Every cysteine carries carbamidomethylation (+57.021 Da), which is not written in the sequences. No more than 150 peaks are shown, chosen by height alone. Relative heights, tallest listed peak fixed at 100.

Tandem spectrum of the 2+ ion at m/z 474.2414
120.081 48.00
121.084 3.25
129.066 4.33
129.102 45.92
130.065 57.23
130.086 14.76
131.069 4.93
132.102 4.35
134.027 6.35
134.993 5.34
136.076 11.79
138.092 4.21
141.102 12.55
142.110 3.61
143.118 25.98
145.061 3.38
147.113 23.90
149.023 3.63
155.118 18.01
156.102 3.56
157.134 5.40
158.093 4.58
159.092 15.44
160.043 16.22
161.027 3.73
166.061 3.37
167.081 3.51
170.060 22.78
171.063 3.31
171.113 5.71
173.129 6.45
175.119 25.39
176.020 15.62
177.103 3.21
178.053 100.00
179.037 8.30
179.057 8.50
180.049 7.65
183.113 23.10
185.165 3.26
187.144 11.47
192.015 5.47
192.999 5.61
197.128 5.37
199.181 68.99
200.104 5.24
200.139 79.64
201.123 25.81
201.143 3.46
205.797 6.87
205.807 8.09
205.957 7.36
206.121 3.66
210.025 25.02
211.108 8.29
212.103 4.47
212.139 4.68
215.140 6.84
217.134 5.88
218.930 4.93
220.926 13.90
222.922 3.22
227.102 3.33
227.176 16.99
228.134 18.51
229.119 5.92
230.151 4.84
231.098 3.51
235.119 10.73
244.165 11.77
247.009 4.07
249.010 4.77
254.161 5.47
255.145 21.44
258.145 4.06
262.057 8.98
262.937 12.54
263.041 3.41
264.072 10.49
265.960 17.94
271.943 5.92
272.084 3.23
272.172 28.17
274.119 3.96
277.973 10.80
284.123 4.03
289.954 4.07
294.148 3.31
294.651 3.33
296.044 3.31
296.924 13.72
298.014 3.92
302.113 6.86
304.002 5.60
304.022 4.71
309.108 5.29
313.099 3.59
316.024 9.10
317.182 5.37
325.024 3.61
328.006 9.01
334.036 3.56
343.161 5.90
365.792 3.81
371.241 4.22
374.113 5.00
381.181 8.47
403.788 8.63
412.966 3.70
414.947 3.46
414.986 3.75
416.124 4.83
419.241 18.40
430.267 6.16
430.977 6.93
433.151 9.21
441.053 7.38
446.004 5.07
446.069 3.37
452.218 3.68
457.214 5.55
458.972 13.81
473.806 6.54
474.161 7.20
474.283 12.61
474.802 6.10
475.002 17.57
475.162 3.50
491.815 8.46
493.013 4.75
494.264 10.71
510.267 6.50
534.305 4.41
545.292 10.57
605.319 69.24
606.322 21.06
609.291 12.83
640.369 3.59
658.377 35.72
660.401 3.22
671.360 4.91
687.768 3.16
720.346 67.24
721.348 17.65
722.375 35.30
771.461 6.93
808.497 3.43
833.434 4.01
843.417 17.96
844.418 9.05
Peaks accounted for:
ion	m/z
y1	175.119
y2	272.172
y3	419.241
y4	605.319
y5	720.346
y6	833.434
b2	228.134
b3	343.161
y1-NH3	158.093
y2-H2O	254.161
y2-NH3	255.145
y4-NH3²⁺	294.651
b2-NH3	211.108
a2	200.139
F immonium	120.081
W immonium	159.092
F immonium iso1	121.084
a2 iso1	201.143
y4 iso1	606.322
y5 iso1	721.348
Top candidate: NLDWFPR (very strong)
Modifications: none
Formula: C45H62N12O11
Monoisotopic mass: 946.4661 Da
Explained intensity: 27%
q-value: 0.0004
Neutral mass: 946.468 Da
Likely co-fragmented peptide: LILDLSM(ox)K/2 at m/z 474.78, with y1 147.113, b2 227.176, y2 294.148, y3 381.181, y4 494.264, y5 609.291, y6 722.375

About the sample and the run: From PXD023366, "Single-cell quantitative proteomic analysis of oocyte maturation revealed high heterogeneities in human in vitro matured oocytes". Sample organism: Homo sapiens. Conditions of this sample: material: oocyte (single cell); time: metaphase II; treatment: in vivo maturation. Peptides were produced with trypsin as the protease. These are HCD spectra acquired on Q Exactive HF.